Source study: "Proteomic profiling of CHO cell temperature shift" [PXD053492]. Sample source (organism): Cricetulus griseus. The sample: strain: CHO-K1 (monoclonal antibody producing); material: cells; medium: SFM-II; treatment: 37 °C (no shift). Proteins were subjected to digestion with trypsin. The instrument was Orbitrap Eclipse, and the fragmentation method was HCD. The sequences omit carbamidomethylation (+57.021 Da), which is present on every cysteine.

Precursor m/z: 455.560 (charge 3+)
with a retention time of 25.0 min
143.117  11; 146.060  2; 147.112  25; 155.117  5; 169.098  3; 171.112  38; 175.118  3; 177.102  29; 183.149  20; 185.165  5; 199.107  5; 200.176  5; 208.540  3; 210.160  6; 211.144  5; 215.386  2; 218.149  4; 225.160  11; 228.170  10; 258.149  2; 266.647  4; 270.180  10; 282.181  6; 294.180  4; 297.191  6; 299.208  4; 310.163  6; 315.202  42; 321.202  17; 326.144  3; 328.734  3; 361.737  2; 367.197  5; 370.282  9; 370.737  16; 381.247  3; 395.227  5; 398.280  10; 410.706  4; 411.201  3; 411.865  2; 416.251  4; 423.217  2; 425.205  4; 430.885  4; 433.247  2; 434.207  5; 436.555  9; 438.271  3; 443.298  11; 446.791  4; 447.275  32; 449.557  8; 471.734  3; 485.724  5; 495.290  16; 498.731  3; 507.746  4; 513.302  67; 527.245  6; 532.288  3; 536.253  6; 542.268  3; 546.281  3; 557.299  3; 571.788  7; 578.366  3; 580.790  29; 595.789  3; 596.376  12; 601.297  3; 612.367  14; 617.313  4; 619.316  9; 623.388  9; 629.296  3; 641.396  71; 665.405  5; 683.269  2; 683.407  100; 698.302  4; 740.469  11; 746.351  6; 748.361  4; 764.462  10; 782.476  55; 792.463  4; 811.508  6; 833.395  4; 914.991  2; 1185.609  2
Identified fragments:
m/z 147.112: y1
m/z 619.316: y5
m/z 449.557: prec-H2O+++
m/z 536.253: b11++
m/z 310.163: y5++
m/z 527.245: b11-H2O++
m/z 746.351: b8
m/z 395.227: y3
m/z 485.724: b10++
m/z 833.395: b9
m/z 266.647: y4++
m/z 294.180: y2
m/z 617.313: b7
m/z 748.361: y6
m/z 532.288: y4
m/z 546.281: b6
Top candidate: AFGRGGAESHTFK [high]
Elemental formula: C60H89N19O18
Monoisotopic mass: 1363.6633 Da
Matched intensity: 11%
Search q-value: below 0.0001
From protein: Cysteine-rich protein 1 (LOC100774651, G3ILM1)
Neutral mass: 1363.658 Da
Order not shown by the fragments: A1-G6
Probable second peptide in the scan: KVAVPTPAK, charge 2, m/z 455.79; its peaks: y2 218.149, b2 228.170, b3 299.208, y3 315.202, y4 416.251, y5 513.302, b6 596.376, y6 612.367, y7 683.407, b8 764.462, y8 782.476